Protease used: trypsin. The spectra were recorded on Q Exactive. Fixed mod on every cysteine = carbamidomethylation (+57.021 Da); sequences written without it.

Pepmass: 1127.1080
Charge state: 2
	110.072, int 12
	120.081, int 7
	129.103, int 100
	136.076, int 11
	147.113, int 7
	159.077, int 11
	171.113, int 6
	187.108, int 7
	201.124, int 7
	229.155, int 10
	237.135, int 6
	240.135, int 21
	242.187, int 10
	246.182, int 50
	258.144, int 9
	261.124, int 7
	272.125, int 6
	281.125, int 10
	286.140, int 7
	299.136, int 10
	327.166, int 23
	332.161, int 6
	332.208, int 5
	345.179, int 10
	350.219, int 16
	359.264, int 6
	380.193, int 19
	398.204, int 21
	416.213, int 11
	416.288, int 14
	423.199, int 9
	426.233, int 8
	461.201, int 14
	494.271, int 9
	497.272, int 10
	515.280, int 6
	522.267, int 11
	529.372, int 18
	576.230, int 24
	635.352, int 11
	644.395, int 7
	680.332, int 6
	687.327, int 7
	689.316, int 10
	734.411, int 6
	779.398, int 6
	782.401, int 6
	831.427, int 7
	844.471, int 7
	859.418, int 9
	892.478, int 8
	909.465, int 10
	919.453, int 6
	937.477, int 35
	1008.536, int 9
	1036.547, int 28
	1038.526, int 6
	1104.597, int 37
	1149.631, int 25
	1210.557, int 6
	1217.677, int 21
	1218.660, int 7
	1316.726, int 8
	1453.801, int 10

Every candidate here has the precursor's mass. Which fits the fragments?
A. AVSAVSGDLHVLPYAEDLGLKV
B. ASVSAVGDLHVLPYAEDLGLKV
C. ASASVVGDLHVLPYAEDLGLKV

B, peptide ASVSAVGDLHVLPYAEDLGLKV.

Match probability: 0.99
Matched peaks:
imm. H: 110.072
imm. Y: 136.076
b2: 159.077
int AV: 171.113
int SV: 187.108
y2-NH3: 229.155
int HV: 237.135
b3-H2O: 240.135
int LK: 242.187
y2: 246.182
b3: 258.144
int PY: 261.124
int VGD: 272.125
int GDL: 286.140
b4-H2O: 327.166
int PYA: 332.161
b4: 345.179
int LHV: 350.219
y3: 359.264
b5-H2O: 398.204
b5: 416.213
y4: 416.288
int GDLH: 423.199
int PYAE: 461.201
b6-H2O: 497.272
b6: 515.280
y5: 529.372
int PYAED: 576.230
y6: 644.395
b8: 687.327
int PYAEDL: 689.316
b9-H2O: 782.401
y8: 844.471
b18++: 919.453
b10: 937.477
b11: 1036.547
y10: 1104.597
b12: 1149.631
y11: 1217.677
y12: 1316.726
y13: 1453.801